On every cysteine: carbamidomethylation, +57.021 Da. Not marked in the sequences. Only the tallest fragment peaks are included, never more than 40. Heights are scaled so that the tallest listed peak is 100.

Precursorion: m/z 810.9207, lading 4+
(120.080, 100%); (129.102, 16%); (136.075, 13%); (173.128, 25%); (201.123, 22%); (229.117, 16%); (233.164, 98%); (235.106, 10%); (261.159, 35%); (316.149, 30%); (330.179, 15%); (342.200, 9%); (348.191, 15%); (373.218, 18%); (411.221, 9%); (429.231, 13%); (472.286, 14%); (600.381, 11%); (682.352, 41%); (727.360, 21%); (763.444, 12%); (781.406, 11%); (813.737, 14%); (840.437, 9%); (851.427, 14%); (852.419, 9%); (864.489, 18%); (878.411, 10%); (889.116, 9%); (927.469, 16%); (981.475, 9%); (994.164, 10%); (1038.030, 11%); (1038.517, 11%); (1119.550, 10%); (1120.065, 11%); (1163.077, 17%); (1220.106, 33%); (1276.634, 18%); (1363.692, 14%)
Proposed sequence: LFSLDLLNSYLERDPTPCELTYKVPTR, 99%
Theoretical neutral mass: 3239.6537 Da
Bond coverage: 17 of 26
Source protein: Cilia- and flagella-associated protein 65 (CFAP65, Q6ZU64)
Species: Homo sapiens
Neutral mass: 3239.654 Da
Fragment assignments:
  120.080 imm(F)
  233.164 a2
  682.352 y11²⁺
  261.159 b2
  1220.106 y20²⁺
  316.149 internal-SLD
  173.128 internal-SL-CO
  201.123 internal-SL
  1276.634 y21²⁺
  864.489 y7
  373.218 y3
  1163.077 y19²⁺
  927.469 y23³⁺
  229.117 internal-LD
  330.179 b3-H2O
  348.191 b3
  813.737 y20³⁺
  1363.692 y11
  851.427 y21³⁺
  472.286 y4
  136.075 imm(Y)
  429.231 internal-SLDL
  763.444 y6
  1038.030 y17²⁺
  600.381 y5
  781.406 y13²⁺
  994.164 y25³⁺
  1119.550 y18²⁺
  235.106 internal-FS
  889.116 y22³⁺
  981.475 y16²⁺
  342.200 internal-LDL
  840.437 b14²⁺

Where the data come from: The sample was taken from Homo sapiens. Protease used: trypsin. MS/MS fragmentation: HCD.